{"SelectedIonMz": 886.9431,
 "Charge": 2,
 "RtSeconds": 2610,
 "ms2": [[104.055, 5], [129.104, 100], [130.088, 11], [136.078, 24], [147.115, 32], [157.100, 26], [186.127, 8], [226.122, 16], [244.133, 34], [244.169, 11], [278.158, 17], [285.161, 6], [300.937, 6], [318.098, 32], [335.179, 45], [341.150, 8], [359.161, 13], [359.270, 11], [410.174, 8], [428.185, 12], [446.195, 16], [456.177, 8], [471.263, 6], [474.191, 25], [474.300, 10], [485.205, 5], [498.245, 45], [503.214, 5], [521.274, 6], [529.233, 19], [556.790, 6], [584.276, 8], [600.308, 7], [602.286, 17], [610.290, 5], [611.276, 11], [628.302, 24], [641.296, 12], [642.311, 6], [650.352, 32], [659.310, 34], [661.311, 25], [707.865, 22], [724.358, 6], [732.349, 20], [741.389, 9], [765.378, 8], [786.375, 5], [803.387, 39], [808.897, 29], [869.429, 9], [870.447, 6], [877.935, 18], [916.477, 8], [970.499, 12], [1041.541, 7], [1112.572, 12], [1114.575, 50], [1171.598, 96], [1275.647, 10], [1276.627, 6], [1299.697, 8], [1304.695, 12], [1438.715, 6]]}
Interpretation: GVSDDKGPTIAAYYGMK
Assignment confidence: 0.99
PTMs: none
Molecular formula: C78H121N19O26S
Theoretical neutral mass: 1771.8451 Da
Precursor mass error: +15.0 ppm
Share of listed intensity explained: 82%
Order not shown by the fragments: G1-V2, P8-T9
Assigned peaks: 129.10 a2 | 1171.60 y11 | 1114.58 y10 | 498.25 y4 | 335.18 y3 | 803.39 y7 | 244.13 b3 | 659.31 b7 | 318.10 int. SDD | 650.35 y12(2+) | 147.12 y1 | 808.90 y15(2+) | 157.10 b2 | 474.19 b5 | 661.31 y5 | 136.08 immonium Y | 707.87 y13(2+) | 732.35 y6 | 877.94 precursor-H2O(2+) | 602.29 b6 | 278.16 y2 | 226.12 b3-H2O | 446.20 a5 | 359.16 b4 | 970.50 b10 | 1112.57 b12 | 641.30 b7-H2O | 130.09 y1-NH3 | 1275.65 b13 | 765.38 y14(2+) | 341.15 b4-H2O | 186.13 int. KG | 916.48 y8 | 456.18 b5-H2O | 1299.70 y12 | 584.28 b6-H2O | 1041.54 b11 | 521.27 b11(2+) | 556.79 b12(2+) | 1438.72 b14 | 104.06 immonium M

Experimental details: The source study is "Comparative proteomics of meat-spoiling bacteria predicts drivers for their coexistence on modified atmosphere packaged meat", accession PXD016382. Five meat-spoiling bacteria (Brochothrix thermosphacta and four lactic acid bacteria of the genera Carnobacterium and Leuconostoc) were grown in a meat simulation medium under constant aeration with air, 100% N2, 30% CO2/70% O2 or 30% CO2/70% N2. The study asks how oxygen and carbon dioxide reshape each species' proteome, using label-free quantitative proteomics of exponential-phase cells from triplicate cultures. Proteolysis: trypsin. Fragmentation was carried out by HCD, with Q Exactive HF-X as the instrument.